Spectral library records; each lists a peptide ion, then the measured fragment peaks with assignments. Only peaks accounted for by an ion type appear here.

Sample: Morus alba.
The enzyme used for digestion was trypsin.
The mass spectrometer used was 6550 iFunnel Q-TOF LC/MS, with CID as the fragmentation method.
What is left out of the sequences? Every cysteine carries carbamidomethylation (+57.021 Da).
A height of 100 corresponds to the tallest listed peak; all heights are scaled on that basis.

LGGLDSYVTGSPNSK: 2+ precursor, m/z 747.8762
pk 86.097 75 imm. L/I / pk 212.104 11 int(PN) / pk 216.131 12 y2-H2O / pk 228.133 42 b3 / pk 341.216 20 b4 /
pk 438.232 7 b5-H2O / pk 445.239 70 y4 / pk 456.242 20 b5 / pk 532.271 19 y5 / pk 543.269 14 b6 /
pk 589.299 30 y6 / pk 662.822 13 y13^2+ / pk 690.341 100 y7 / pk 691.336 23 y14^2+ / pk 738.876 26 p-H2O^2+ /
pk 777.413 10 a8 / pk 787.394 11 b8-H2O / pk 789.407 37 y8 / pk 805.408 22 b8 / pk 945.463 9 b10-H2O /
pk 952.474 18 y9 / pk 1039.511 20 y10 / pk 1136.530 6 y11-H2O / pk 1154.532 23 y11
How sure: confident

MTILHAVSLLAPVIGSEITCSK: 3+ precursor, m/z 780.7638
pk 72.079 30 imm. V / pk 86.096 100 imm. L/I / pk 104.052 20 imm. M / pk 129.100 23 y1-H2O / pk 234.145 35 y2 /
pk 394.170 19 y3 / pk 575.829 39 b11^2+ / pk 595.807 48 y11^2+ / pk 608.296 17 y5 / pk 624.373 17 b12^2+ /
pk 631.327 29 y12^2+ / pk 667.357 19 b6 / pk 766.417 18 b7 / pk 824.379 20 y7 / pk 835.436 26 b8-H2O /
pk 881.401 52 y8 / pk 966.551 25 b9 / pk 994.488 30 y9 / pk 1150.657 39 b11 / pk 1190.602 19 y11
How sure: confident

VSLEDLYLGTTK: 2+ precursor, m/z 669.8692
pk 72.079 100 imm. V / pk 86.095 47 imm. L/I / pk 129.101 17 y1-H2O / pk 147.115 11 y1 / pk 159.112 10 a2 /
pk 187.107 34 b2 / pk 282.184 11 b3-H2O / pk 349.202 17 y3 / pk 406.227 20 y4 / pk 429.228 28 b4 /
pk 519.309 39 y5 / pk 544.259 9 b5 / pk 576.806 16 y10^2+ / pk 611.805 10 y11-NH3^2+ / pk 682.381 31 y6 /
pk 795.473 8 y7 / pk 910.492 29 y8 / pk 933.503 16 b8 / pk 1021.501 9 y9-H2O / pk 1039.516 26 y9 /
pk 1152.612 41 y10 / pk 1239.629 9 y11
How sure: fairly confident